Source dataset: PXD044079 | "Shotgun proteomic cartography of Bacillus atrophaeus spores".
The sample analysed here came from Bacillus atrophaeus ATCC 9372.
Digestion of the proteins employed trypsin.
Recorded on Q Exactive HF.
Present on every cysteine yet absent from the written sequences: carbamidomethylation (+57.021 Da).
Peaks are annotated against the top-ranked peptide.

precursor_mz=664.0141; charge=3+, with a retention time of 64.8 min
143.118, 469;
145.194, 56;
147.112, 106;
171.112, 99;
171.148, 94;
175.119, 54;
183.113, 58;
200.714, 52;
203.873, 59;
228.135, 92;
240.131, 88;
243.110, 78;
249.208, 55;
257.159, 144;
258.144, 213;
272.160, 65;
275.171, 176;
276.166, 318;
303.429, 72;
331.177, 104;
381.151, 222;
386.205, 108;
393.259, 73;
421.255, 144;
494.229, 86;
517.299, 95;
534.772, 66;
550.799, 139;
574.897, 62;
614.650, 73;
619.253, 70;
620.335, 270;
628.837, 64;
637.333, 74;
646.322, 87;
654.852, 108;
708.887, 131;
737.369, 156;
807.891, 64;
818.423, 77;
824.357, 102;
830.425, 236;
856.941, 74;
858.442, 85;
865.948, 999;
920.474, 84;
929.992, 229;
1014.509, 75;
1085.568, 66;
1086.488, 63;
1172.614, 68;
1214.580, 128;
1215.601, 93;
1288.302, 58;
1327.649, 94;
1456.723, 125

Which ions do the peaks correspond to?
y1 +K 147.112
y2 +Q 275.171
y4 +IE 517.299
y7 +TAE 818.423
y12^2 708.887
y14^2 +NE 830.425
y15^2 +A 865.948
y16^2 +K 929.992
y16^3 620.335
b3 +MKA 331.177
b10 1172.614
b11^2 +T 637.333
b13^2 +AE 737.369
b15^2 +IE 858.442
y2-H2O 257.159
y2-NH3 258.144
y3-H2O 386.205
y15-H2O^2 856.941
b12-NH3 1327.649
b13-NH3 1456.723

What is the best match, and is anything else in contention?
MKANEIRDLTTAEIEQK
Probability: 99%